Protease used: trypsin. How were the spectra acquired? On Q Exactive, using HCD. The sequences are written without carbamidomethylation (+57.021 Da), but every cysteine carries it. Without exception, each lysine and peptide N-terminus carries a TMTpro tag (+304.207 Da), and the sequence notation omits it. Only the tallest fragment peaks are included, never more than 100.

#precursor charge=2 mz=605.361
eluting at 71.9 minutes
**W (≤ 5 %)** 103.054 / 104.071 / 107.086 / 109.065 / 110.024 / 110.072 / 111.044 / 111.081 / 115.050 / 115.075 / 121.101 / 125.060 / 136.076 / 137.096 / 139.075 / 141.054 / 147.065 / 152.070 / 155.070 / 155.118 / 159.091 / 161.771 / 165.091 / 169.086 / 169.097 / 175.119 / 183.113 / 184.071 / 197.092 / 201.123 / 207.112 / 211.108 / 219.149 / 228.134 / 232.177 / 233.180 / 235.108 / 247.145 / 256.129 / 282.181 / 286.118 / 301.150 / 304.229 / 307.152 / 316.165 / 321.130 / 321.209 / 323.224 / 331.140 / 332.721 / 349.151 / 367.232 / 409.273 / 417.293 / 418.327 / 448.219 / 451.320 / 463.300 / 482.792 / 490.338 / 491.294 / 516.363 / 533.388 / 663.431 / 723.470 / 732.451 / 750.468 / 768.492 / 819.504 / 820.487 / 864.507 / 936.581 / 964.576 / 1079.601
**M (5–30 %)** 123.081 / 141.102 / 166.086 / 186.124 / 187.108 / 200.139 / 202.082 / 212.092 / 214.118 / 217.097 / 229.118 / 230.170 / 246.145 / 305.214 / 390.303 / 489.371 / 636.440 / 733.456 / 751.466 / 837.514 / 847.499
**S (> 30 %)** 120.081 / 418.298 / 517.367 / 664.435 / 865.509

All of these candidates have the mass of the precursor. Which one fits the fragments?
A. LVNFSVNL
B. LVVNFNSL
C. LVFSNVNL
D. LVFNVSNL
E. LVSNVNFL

Answer: C
Per candidate, the matched b and y ions number 5 for A, 2 for B, 7 for C, 5 for D and 2 for E.

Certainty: 98%
Annotation: [(120.08, "imm. F"), (184.07, "int(SN-H2O)"), (186.12, "int(NV-CO)"), (202.08, "int(SN)"), (207.11, "int(FS-CO)"), (214.12, "int(NV)"), (217.10, "int(FS-H2O)"), (219.15, "int(VF-CO)"), (228.13, "y2-H2O"), (229.12, "y2-NH3"), (235.11, "int(FS)"), (246.15, "y2"), (247.15, "int(VF)"), (301.15, "int(SNV)"), (305.21, "cleaved tag"), (331.14, "int(FSN-H2O)"), (349.15, "int(FSN)"), (390.30, "a1"), (418.30, "b1"), (448.22, "int(VFSN)"), (489.37, "a2"), (517.37, "b2"), (636.44, "a3"), (664.44, "b3"), (723.47, "a4"), (733.46, "b4-H2O"), (751.47, "b4"), (837.51, "a5"), (847.50, "b5-H2O"), (865.51, "b5"), (936.58, "a6"), (964.58, "b6")]